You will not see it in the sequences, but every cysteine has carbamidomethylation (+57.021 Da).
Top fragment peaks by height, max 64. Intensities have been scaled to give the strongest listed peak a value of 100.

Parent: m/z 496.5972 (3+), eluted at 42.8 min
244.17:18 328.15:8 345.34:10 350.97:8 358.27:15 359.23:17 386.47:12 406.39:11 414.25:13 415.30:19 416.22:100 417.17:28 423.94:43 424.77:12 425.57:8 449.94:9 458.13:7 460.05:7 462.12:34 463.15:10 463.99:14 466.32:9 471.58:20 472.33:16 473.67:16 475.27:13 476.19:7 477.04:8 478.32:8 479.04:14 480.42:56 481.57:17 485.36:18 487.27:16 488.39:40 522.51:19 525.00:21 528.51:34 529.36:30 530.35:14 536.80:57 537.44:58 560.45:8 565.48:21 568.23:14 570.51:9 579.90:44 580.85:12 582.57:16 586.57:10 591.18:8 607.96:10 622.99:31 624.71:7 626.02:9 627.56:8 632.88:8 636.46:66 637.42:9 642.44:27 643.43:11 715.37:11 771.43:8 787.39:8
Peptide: NRGNQFELLGDPK
Reliability: 99%
Modified residues: none
Formula: C64H102N20O21
Calculated monoisotopic mass: 1486.7528 Da
Error: +11.4 ppm
Matched intensity: 40%
Cleavages seen: 8 of 12
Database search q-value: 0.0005
Precursor neutral mass: 1486.770 Da
Interpreted peaks:
244.17 y2
359.23 y3
416.22 y4
529.36 y5
642.44 y6
771.43 y7
386.47 y7²⁺
460.05 y8²⁺
328.15 b3
423.94 b7²⁺
480.42 b8²⁺
536.80 b9²⁺
565.48 b10²⁺
622.99 b11²⁺
414.25 a4
417.17 y4 M+1
530.35 y5 M+1
643.43 y6 M+1

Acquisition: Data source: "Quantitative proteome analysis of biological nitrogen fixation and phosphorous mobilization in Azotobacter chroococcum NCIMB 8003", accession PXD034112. Experimental condition: organism: Azotobacter chroococcum; strain: NCIMB 8003; material: cells. Proteolysis: trypsin. The measurements used Orbitrap Fusion as the mass spectrometer and CID for fragmentation. Expect fragment mass errors of up to 0.5 m/z.